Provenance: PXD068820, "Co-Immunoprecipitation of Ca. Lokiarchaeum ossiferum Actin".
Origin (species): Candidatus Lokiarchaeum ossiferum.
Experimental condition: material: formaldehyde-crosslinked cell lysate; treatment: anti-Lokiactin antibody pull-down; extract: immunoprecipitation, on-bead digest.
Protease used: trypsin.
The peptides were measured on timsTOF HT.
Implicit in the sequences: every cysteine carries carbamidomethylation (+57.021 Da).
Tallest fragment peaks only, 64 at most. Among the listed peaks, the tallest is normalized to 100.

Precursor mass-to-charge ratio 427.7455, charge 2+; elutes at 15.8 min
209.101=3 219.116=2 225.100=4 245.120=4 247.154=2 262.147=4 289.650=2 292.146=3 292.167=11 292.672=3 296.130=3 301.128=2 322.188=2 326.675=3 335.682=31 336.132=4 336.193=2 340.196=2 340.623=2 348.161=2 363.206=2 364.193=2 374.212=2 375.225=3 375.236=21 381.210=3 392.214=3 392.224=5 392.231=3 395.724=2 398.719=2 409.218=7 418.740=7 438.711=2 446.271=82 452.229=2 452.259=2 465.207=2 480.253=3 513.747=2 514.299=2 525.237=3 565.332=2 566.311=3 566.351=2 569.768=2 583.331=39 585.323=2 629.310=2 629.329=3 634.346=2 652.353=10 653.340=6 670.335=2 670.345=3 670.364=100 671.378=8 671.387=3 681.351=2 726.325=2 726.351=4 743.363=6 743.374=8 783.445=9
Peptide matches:
1) ALSHAISR, 0.99
Elemental formula: C36H63N13O11 | Monoisotopic mass: 853.4770 Da | Cleavages seen: 6 of 7 | Source protein: Actin, cytoplasmic 2 (NEF87_003313, A0ABY6HUK8) | Protein positions: 173-180 | Protein's organism: Candidatus Lokiarchaeum | Observed mass: 853.476 Da | Cleavage: one end was not made by the enzyme
Fragment annotation: y2 at 262.147, y3 at 375.236, y4 at 446.271, y5 at 583.331, y5^2 at 292.167, y6 at 670.364, y6^2 at 335.682, y7 at 783.445, y7^2 at 392.224, b4 at 409.218, b5 at 480.253, y2-NH3 at 245.120, y5-H2O at 565.332, y5-NH3 at 566.311, y6-H2O at 652.353, y6-NH3 at 653.340, y6-H2O^2 at 326.675, a5 at 452.259, precursor-H2O^2 at 418.740, int HA at 209.101, int SH at 225.100, int HAI at 322.188